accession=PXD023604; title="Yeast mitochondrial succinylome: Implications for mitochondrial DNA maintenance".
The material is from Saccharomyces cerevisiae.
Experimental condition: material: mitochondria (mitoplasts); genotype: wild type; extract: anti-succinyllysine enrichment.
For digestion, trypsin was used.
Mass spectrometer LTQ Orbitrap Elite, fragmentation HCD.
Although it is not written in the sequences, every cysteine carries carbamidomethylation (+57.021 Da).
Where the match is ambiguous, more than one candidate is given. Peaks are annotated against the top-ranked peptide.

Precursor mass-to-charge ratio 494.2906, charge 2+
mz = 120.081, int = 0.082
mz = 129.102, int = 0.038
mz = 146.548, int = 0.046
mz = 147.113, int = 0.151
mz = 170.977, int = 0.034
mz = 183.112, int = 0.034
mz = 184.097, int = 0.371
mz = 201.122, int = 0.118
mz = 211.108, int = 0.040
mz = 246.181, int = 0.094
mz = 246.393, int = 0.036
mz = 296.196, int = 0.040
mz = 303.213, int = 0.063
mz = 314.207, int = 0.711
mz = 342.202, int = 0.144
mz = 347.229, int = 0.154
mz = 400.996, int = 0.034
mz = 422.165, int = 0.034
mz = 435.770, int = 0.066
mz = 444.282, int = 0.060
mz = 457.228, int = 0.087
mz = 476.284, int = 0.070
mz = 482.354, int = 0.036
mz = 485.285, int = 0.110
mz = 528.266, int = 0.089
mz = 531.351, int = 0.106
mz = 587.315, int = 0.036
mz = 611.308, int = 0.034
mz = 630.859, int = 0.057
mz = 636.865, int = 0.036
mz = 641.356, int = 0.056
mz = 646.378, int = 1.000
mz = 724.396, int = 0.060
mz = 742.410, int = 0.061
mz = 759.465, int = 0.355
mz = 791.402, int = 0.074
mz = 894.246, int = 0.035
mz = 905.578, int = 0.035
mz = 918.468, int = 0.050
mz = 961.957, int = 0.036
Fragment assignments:
y1	147.113
y2	246.181
y3	347.229
y5	531.351
y6	646.378
y7	759.465
b2	342.202
b3	457.228
b4	528.266
b5	641.356
b6	742.410
y1-18	129.102
b6-18	724.396
a1	201.122
a2	314.207
precursor-18^2	485.285
Leading candidate: K(+100.02)IDAITVK, probability 99%
Modifications: succinylation on K1; Mass error: +1.9 ppm; Explained intensity: 70%; Bonds covered: 7 of 7; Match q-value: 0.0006; Protein's organism: Saccharomyces cerevisiae; Measured neutral mass: 986.567 Da